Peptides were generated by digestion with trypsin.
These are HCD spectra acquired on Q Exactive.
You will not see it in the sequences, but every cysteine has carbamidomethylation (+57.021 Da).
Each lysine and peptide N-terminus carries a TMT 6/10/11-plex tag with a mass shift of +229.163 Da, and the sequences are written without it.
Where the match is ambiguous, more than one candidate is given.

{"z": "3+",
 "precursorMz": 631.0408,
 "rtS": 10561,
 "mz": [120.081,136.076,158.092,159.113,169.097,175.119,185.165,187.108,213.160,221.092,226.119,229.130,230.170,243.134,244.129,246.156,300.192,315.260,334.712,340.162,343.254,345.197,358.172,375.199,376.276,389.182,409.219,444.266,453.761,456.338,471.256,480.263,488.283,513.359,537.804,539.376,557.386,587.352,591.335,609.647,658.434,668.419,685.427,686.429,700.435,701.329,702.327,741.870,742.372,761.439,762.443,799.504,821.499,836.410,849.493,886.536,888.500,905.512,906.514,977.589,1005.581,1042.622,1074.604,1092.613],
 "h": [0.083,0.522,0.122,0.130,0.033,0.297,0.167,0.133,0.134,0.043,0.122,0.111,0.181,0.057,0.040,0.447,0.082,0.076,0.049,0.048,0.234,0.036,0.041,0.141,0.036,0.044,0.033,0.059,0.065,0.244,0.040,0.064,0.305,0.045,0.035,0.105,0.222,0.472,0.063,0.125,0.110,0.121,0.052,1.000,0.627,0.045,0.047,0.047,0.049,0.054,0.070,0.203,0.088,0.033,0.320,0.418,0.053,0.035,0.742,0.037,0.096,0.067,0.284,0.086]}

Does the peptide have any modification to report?
No.

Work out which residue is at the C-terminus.
That is arginine (R).

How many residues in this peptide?
15 residues long.

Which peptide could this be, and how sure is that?
LLTEYGVSVLVLEAR
ID confidence: secure
Could also be: n/a

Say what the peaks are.
686.429 is b4, 906.514 is b6, 700.435 is y6, 136.076 is Y immonium, 587.352 is y5, 246.156 is y2, 886.536 is y8, 849.493 is b5, 488.283 is y4, 175.119 is y1, 1074.604 is b8-H2O, 456.338 is b2, 343.254 is b1, 557.386 is b3, 799.504 is y7, 230.170 is tag ion, 185.165 is int VL-CO, 375.199 is y3, 213.160 is int VL, 187.108 is int VS, 159.113 is int VS-CO, 158.092 is y1-NH3, 226.119 is int GVS-H2O, 668.419 is b4-H2O, 229.130 is y2-NH3, 658.434 is a4, 539.376 is b3-H2O, 1005.581 is b7, 821.499 is a5, 1092.613 is b8, 300.192 is int SVL, 315.260 is a1, 1042.622 is y10, 243.134 is int LE, 888.500 is b6-H2O, 221.092 is int YG, 358.172 is y3-NH3, 471.256 is y4-NH3, 244.129 is int GVS, 977.589 is a7, 169.097 is int VS-H2O